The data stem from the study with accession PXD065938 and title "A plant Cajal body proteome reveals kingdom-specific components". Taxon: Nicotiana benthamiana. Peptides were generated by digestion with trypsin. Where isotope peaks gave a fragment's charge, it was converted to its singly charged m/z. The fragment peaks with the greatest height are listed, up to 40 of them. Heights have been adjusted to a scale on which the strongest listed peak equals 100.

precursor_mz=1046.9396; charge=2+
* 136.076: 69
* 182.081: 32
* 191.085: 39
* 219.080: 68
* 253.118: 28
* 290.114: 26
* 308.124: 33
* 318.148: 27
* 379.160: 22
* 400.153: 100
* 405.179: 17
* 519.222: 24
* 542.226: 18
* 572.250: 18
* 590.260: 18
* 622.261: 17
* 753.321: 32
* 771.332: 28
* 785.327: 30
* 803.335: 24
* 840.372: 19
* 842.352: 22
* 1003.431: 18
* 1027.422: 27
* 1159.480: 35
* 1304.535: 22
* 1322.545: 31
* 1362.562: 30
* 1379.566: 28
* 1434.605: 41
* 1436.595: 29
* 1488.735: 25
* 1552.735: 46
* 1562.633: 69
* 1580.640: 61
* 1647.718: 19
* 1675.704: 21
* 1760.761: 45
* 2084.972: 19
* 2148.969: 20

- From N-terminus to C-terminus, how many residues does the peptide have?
  A total of 23 residues.

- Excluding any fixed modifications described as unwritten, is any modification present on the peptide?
  Yes, this peptide has oxidation on M21.

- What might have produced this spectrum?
  YGSYAGGFGGGAGGYGGSGLM(ox)AY (confidence 0.98)

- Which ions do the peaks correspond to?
  136.08  Y immonium
182.08  y1+
191.09  int. M(ox)A-CO
219.08  int. M(ox)A
253.12  y2+
290.11  b3-H2O+
308.12  b3+
318.15  int. GLM(ox)
379.16  int. GSYA
400.15  y3+
405.18  int. SGLM(ox)
542.23  b5+
753.32  y8-H2O+
771.33  y8+
785.33  b8-H2O+
803.34  b8+
842.35  b9-H2O+
1027.42  b12-H2O+
1159.48  b14+
1304.54  b15-H2O+
1322.55  b15+
1379.57  b16+
1436.60  b17+
1562.63  b19-H2O+
1580.64  b19+
1675.70  b20-H2O+

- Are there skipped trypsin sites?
  The peptide contains none.

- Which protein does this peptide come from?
  Heterogeneous nuclear ribonucleoprotein 1-like (LOC104220629, A0A1U7W5C3, Nicotiana sylvestris), residues 274 to 296 (not unique: other genes encoding it, 1).